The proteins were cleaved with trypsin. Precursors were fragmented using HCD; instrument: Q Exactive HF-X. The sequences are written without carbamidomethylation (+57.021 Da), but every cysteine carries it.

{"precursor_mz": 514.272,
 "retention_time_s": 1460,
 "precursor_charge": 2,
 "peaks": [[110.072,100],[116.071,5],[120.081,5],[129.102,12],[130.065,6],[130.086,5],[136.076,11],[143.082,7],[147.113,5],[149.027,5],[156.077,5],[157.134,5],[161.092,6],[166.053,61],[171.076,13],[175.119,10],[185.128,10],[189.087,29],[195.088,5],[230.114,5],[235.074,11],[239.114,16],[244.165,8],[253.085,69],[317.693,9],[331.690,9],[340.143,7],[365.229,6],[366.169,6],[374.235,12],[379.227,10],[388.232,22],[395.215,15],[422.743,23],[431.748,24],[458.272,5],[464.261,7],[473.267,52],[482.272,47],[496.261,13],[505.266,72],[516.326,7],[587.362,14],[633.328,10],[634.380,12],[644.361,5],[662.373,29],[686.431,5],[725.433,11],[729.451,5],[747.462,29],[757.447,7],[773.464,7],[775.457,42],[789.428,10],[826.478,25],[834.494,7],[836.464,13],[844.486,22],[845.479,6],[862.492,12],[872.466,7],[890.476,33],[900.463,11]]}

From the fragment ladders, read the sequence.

For the precursor at m/z 514.272 in charge state 2+, the neutral mass is 1026.529 Da.

Here is the y series, read from the C-terminus and starting from water plus a proton (19.018):
y1 166.053: +147.035 = M(+15.99)
y2 253.085: +87.032 = S
y3 366.169: +113.084 = L/I
y 633.328: +267.159 = a stretch of undetermined residues
y 789.428: +156.100 = R
y 890.476: +101.048 = T
MH+ minus the last y ion: 137.06 = H

b ladder, read from the N-terminal end, beginning with a proton (1.007):
b2 239.114: +238.107 = tentatively H + T, order unknown
b3 395.215: +156.101 = R
b 662.373: +267.158 = a stretch of undetermined residues
b 775.457: +113.084 = L/I
b 862.492: +87.035 = S
Final b -> MH+ less water: 147.03 = M(+15.99)

That gives HTR(267.158 Da)LSM(+15.99); these steps do not settle the rest. Read L as L or I.

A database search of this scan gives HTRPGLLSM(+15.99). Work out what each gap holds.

Gap 267.158 -> PGL (267.158)
Its calculated mass is 1026.528 Da, and the precursor gives 1026.529.

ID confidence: firm, 99%
Peak annotations:
166.053 → y1+
253.085 → y2+
366.169 → y3+
633.328 → y6+
789.428 → y7+
890.476 → y8+
239.114 → b2+
395.215 → b3+
662.373 → b6+
331.690 → b6++
775.457 → b7+
388.232 → b7++
862.492 → b8+
431.748 → b8++
189.087 → y2-CH4SO+
235.074 → y2-H2O+
725.433 → y7-CH4SO+
826.478 → y8-CH4SO+
872.466 → y8-H2O+
644.361 → b6-H2O+
757.447 → b7-H2O+
379.227 → b7-H2O++
844.486 → b8-H2O+
422.743 → b8-H2O++
634.380 → a6+
747.462 → a7+
834.494 → a8+
482.272 → parent-CH4SO++
505.266 → parent-H2O++
110.072 → immonium H